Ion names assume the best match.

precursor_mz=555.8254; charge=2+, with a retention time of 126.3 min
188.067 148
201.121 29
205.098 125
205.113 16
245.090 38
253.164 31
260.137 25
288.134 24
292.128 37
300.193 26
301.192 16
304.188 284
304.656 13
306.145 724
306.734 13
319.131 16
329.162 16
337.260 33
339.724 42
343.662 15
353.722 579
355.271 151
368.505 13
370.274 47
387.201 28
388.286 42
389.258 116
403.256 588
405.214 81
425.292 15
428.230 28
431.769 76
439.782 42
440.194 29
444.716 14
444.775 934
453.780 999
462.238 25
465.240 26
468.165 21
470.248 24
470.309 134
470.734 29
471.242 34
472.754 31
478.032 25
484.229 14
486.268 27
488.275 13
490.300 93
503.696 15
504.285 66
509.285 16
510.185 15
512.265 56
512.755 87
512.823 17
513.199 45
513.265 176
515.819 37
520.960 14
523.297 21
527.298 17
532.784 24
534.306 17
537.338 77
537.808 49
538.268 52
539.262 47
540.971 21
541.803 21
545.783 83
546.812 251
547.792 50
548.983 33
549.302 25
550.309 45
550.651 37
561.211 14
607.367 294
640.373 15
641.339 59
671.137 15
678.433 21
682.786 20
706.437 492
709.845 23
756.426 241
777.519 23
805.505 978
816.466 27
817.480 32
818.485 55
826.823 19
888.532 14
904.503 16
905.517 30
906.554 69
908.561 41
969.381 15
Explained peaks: 453.780: b8^2+; 805.505: b7; 444.775: b8-18^2+; 306.145: y2; 403.256: b7^2+; 353.722: b6^2+; 706.437: b6; 607.367: b5; 304.188: b5^2+; 470.309: b4; 205.098: y1; 405.214: y3; 906.554: b8; 504.285: y4; 641.339: y5; 253.164: b2-17; 387.201: y3-18; 486.268: y4-18; 300.193: VVT internal; 288.134: y2-18
Peptide: RLSIHVVTW, probability 99%
Calculated mass: 1109.6346 Da; From protein: Inositol polyphosphate 5-phosphatase K (INPP5K, Q9BT40); Protein positions: 13-21; Protein's organism: Homo sapiens; Precursor neutral mass: 1109.636 Da

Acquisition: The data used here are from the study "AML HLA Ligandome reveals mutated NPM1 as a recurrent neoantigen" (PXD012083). Source organism: Homo sapiens. Sample conditions: material: peripheral blood mononuclear cells; clinical group: acute myeloid leukemia; extract: HLA-bound peptides (immunoprecipitation). Peptides analyzed as is, no protease digest. Method used for fragmentation: CID.